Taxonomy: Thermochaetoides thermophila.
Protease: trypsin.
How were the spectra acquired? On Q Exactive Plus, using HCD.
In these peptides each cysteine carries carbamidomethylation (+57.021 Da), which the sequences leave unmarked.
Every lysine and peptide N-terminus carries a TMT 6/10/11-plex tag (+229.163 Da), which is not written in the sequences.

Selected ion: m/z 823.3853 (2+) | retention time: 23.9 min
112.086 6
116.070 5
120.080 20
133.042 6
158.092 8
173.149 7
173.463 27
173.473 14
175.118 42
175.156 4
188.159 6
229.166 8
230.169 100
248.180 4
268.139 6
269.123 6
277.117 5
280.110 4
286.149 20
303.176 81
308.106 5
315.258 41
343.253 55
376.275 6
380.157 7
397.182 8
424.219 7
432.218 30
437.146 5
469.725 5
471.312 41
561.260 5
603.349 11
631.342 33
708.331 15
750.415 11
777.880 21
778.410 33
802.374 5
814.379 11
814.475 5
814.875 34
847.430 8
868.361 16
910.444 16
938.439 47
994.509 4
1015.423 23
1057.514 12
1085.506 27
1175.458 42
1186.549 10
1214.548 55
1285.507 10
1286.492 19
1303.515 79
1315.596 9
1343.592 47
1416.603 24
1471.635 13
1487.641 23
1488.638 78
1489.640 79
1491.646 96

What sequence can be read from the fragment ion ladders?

Precursor m/z 823.3853 at 2+ works out to 1644.756 Da neutral mass.

y series, read from the C-terminus, beginning at water plus a proton (19.018):
y1 175.118: +156.100 = R
y2 303.176: +128.058 = Q
y3 432.218: +129.042 = E
y4 561.260: +129.042 = E
y5 708.331: +147.071 = F
y6 868.361: +160.030 = C(+57.02)
y7 1015.423: +147.062 = F
y8 1175.458: +160.035 = C(+57.02)
y9 1303.515: +128.057 = Q
End of the y ladder to MH+: 342.25 = L/I with the terminal +229.16

The b ladder begins at 1.007 (a proton) and is read from the N-terminus:
b1 343.253: +342.246 = L/I with the terminal +229.16
b2 471.312: +128.059 = Q
b3 631.342: +160.030 = C(+57.02)
b4 778.410: +147.068 = F
b5 938.439: +160.029 = C(+57.02)
b6 1085.506: +147.067 = F
b7 1214.548: +129.042 = E
b8 1343.592: +129.044 = E
(MH+ - H2O) less the final b ion: 284.16 = maybe Q + R; order not shown

IQCFCFEEQR matches; calculated mass 1644.759 Da. The masses do not tell L from I, so that choice is not read from the ladders.

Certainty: near certain
Annotated peaks: 112.086 immonium R-NH3, 120.080 immonium F, 133.042 immonium C(cam), 158.092 y_1-NH3, 175.118 y_1, 230.169 tag ion, 277.117 int FE, 280.110 int CF-CO, 286.149 y_2-NH3, 303.176 y_2, 308.106 int CF, 315.258 a_1, 343.253 b_1, 432.218 y_3, 437.146 int CFE, 471.312 b_2, 561.260 y_4, 603.349 a_3, 631.342 b_3, 708.331 y_5, 750.415 a_4, 778.410 b_4, 814.379 prec-H2O²⁺, 814.875 prec-NH3²⁺, 868.361 y_6, 910.444 a_5, 938.439 b_5, 1015.423 y_7, 1057.514 a_6, 1085.506 b_6, 1175.458 y_8, 1186.549 a_7, 1214.548 b_7, 1285.507 y_9-H2O, 1286.492 y_9-NH3, 1303.515 y_9, 1315.596 a_8, 1343.592 b_8